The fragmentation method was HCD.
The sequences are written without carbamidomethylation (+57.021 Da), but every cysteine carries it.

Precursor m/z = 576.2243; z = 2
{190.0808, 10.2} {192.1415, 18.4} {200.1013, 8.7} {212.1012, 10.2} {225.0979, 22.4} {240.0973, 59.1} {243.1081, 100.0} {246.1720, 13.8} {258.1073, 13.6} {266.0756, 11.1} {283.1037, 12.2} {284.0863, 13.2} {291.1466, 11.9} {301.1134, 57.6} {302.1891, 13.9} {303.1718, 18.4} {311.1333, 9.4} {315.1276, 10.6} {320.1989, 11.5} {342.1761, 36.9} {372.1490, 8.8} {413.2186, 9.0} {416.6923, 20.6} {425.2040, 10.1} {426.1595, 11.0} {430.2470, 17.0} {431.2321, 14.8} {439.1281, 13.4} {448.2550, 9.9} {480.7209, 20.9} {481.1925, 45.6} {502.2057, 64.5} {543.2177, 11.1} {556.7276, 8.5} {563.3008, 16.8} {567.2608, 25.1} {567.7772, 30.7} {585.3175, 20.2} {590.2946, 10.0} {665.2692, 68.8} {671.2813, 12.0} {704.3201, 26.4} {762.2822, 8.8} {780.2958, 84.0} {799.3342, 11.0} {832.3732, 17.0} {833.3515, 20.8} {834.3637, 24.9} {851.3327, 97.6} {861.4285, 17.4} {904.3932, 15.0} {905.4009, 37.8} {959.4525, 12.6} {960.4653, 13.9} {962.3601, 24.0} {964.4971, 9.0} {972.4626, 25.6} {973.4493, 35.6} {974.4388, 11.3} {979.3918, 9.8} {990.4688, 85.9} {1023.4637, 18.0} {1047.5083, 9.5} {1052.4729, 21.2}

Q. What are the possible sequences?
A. [Carbamyl]-EQADYCVSH
ID confidence: 99%

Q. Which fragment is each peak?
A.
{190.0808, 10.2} [?] {192.1415, 18.4} [?] {200.1013, 8.7} [internal QA] {212.1012, 10.2} [?] {225.0979, 22.4} [y(2)-H2O] {240.0973, 59.1} [?] {243.1081, 100.0} [y(2)] {246.1720, 13.8} [?] {258.1073, 13.6} [?] {266.0756, 11.1} [?] {283.1037, 12.2} [b(2)-H2O] {284.0863, 13.2} [b(2)-NH3] {291.1466, 11.9} [?] {301.1134, 57.6} [b(2)] {302.1891, 13.9} [?] {303.1718, 18.4} [?] {311.1333, 9.4} [?] {315.1276, 10.6} [internal QAD] {320.1989, 11.5} [?] {342.1761, 36.9} [y(3)] {372.1490, 8.8} [b(3)] {413.2186, 9.0} [?] {416.6923, 20.6} [?] {425.2040, 10.1} [?] {426.1595, 11.0} [?] {430.2470, 17.0} [?] {431.2321, 14.8} [?] {439.1281, 13.4} [internal DYC] {448.2550, 9.9} [?] {480.7209, 20.9} [?] {481.1925, 45.6} [y(8)-H2O 2+] {502.2057, 64.5} [y(4)] {543.2177, 11.1} [?] {556.7276, 8.5} [?] {563.3008, 16.8} [?] {567.2608, 25.1} [?] {567.7772, 30.7} [?] {585.3175, 20.2} [?] {590.2946, 10.0} [?] {665.2692, 68.8} [y(5)] {671.2813, 12.0} [?] {704.3201, 26.4} [?] {762.2822, 8.8} [y(6)-H2O] {780.2958, 84.0} [y(6)] {799.3342, 11.0} [?] {832.3732, 17.0} [?] {833.3515, 20.8} [?] {834.3637, 24.9} [?] {851.3327, 97.6} [y(7)] {861.4285, 17.4} [?] {904.3932, 15.0} [?] {905.4009, 37.8} [?] {959.4525, 12.6} [?] {960.4653, 13.9} [?] {962.3601, 24.0} [y(8)-NH3] {964.4971, 9.0} [?] {972.4626, 25.6} [?] {973.4493, 35.6} [?] {974.4388, 11.3} [?] {979.3918, 9.8} [y(8)] {990.4688, 85.9} [?] {1023.4637, 18.0} [?] {1047.5083, 9.5} [?] {1052.4729, 21.2} [?]